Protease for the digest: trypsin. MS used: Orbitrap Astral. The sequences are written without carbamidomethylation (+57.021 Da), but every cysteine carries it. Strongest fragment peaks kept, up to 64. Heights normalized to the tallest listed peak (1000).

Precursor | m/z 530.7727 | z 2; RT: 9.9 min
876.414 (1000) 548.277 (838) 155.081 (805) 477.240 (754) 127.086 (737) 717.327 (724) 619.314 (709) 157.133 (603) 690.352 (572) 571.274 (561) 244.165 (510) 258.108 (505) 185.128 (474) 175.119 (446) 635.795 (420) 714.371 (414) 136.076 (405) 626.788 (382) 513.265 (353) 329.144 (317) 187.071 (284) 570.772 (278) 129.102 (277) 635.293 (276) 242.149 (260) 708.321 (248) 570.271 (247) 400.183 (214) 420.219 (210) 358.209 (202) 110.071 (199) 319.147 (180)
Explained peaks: 876.414 [y10]; 548.277 [y6]; 477.240 [y5]; 619.314 [y7]; 157.133 [a2]; 690.352 [y8]; 258.108 [int. AGE]; 185.128 [b2]; 175.119 [y1]; 513.265 [b6]; 329.144 [int. AGEA]; 187.071 [int. GE]; 242.149 [b3]; 420.219 [y4]
Shortlist:
1. LAGEAAAGGTSR, probability 0.99
Monoisotopic mass: 1059.5309 Da
Share of listed intensity explained: 51%
Bonds covered: 8 of 11
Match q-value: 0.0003
Measured neutral mass: 1059.531 Da